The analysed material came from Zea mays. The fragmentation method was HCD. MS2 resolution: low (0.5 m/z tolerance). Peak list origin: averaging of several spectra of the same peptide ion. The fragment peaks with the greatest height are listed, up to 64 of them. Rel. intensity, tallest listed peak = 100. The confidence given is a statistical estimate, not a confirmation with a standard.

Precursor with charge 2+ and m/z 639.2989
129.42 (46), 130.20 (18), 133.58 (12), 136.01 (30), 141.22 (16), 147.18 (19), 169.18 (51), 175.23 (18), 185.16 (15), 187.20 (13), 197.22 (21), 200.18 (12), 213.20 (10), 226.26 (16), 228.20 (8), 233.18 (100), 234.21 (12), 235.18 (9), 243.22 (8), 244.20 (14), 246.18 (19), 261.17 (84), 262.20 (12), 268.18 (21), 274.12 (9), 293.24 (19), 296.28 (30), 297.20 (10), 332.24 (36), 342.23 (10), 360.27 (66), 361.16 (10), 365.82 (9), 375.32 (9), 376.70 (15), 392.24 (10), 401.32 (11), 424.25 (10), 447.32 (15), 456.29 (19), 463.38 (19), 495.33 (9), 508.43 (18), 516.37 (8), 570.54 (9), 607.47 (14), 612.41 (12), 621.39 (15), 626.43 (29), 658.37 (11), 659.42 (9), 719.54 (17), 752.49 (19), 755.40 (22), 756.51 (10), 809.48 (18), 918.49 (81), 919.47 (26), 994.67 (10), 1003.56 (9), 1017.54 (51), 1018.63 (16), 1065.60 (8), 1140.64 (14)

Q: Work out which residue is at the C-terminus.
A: Lysine [K].

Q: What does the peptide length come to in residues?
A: 10 residues long.

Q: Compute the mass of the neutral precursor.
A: It comes to 1276.583 Da, via (m/z − 1.00728) × 2.

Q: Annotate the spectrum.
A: a2 = 233.18, b2 or y2 = 261.17, y7 = 918.49, b3 = 360.27, y8 = 1017.54, y3 or a3 = 332.24, Y immonium = 136.01, y5 = 626.43, y7 iso1 = 919.47, y6 = 755.40, y1 = 147.18, y4 = 463.38, y8 iso1 = 1018.63, y2-NH3 or b2-NH3 = 244.20, b3-H2O = 342.23, b3 iso1 = 361.16, y6 iso1 = 756.51, a4 = 495.33, b2-H2O or y2-H2O = 243.22

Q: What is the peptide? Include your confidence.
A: M[Oxidation]LVYEYMANK 99%

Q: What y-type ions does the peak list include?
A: y1, y4, y5, y6, y7 and y8.

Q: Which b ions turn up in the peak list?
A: b3.

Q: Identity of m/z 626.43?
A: The ion at m/z 626.43 is y5, corresponding to the last 5 residues (YMANK), charge 1+.